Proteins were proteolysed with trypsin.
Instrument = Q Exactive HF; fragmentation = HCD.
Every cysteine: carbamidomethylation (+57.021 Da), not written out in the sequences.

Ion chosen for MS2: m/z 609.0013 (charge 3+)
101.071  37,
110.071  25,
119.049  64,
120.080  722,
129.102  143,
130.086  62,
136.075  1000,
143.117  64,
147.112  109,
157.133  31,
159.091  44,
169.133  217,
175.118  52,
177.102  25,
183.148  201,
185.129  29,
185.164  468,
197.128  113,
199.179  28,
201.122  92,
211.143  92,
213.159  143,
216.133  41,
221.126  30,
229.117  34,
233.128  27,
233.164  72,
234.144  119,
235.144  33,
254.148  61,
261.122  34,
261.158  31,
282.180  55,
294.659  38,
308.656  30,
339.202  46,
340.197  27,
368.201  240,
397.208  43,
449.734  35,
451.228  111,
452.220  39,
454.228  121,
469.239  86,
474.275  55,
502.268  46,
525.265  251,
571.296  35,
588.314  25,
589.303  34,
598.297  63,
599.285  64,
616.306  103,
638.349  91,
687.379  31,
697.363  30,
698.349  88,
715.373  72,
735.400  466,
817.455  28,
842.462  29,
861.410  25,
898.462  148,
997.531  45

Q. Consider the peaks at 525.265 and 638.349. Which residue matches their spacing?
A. A residue mass of 113.084, that of leucine or isoleucine (L/I), matches the observed gap of 113.084.

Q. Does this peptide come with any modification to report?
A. No.

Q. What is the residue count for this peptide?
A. 17 residues in total.

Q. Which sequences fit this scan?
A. LVPVGNTFVYPIAGYSK
Estimated confidence: 0.99

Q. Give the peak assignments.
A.
m/z 120.080: immonium F
m/z 129.102: y1-18
m/z 130.086: y1-17
m/z 136.075: immonium Y
m/z 147.112: y1
m/z 157.133: int IA-28
m/z 169.133: int VP-28
m/z 183.148: int PI-28
m/z 185.129: int IA
m/z 185.164: a2
m/z 197.128: int VP
m/z 211.143: int PI
m/z 213.159: b2
m/z 216.133: y2-18
m/z 233.128: int YP-28
m/z 234.144: y2
m/z 254.148: int PVG
m/z 261.122: int YP
m/z 282.180: int PIA
m/z 339.202: int PIAG
m/z 368.201: y7^2
m/z 397.208: y3
m/z 449.734: y8^2
m/z 454.228: y4
m/z 469.239: int PVGNT
m/z 525.265: y5
m/z 616.306: int PVGNTF
m/z 638.349: y6
m/z 735.400: y7
m/z 898.462: y8
m/z 997.531: y9

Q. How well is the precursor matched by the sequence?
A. Expected m/z 609.0013; deviation -0.1 ppm.

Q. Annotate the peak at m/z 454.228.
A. Ion: y4. m/z: 454.228. Corresponds to the last 4 residues (GYSK), charge 1+.

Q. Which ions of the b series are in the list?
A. b2.

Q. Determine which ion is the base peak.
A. You are looking at immonium Y at m/z 136.075, which corresponds to the immonium ion of tyrosine.